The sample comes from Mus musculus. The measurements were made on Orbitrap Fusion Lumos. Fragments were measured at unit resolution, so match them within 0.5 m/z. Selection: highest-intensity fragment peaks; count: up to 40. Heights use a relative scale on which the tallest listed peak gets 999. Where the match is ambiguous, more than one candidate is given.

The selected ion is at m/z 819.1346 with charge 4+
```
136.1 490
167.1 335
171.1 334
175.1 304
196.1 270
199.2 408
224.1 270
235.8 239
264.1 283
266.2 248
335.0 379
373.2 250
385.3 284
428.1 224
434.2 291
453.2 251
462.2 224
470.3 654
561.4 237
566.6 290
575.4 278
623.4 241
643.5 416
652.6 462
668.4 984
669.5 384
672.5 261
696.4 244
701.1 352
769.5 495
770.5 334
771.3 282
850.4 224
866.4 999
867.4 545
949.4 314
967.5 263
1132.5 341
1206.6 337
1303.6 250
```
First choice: no confident match